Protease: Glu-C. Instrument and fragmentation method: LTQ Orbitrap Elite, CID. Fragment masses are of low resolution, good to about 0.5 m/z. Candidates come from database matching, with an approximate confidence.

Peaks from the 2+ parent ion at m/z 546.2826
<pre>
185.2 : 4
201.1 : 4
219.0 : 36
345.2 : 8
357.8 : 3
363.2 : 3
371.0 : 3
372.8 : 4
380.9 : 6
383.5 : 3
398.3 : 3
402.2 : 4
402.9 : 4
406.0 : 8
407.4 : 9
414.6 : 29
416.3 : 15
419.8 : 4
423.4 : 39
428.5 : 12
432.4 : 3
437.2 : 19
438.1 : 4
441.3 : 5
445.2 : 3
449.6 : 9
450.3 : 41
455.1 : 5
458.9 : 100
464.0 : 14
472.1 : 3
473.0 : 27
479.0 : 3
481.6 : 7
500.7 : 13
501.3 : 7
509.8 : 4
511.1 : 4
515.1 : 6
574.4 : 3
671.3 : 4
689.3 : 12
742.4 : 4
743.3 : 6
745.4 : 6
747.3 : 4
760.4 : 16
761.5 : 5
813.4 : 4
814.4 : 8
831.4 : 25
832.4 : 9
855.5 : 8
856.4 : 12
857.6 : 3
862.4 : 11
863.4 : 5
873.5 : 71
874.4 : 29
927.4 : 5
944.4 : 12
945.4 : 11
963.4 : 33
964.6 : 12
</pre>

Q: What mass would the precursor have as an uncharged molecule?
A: 1090.551 Da, which is the difference m/z − 1.00728 multiplied by 2.

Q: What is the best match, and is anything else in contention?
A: KTDKTDAIAE
Est. probability: 0.99

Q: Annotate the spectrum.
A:
  201.1 y2-H2O
  219.0 y2
  345.2 b3
  437.2 b8(2+)
  445.2 a4
  574.4 b5
  671.3 b6-H2O
  689.3 b6
  742.4 b7-H2O
  743.3 b7-NH3
  747.3 y7
  760.4 b7
  761.5 b7+i
  855.5 b8-H2O
  856.4 b8-NH3
  857.6 b8-NH3+i
  862.4 y8
  863.4 y8+i
  873.5 b8
  874.4 b8+i
  927.4 b9-NH3
  944.4 b9
  963.4 y9
  964.6 y9+i

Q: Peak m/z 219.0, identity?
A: m/z 219.0 is assigned as y2, that is, the last 2 residues (AE), charge 1+.

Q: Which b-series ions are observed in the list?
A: b3, b5, b6, b7, b8 and b9.

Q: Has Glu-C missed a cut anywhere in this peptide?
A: The peptide contains none.

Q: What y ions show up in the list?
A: y2, y7, y8 and y9.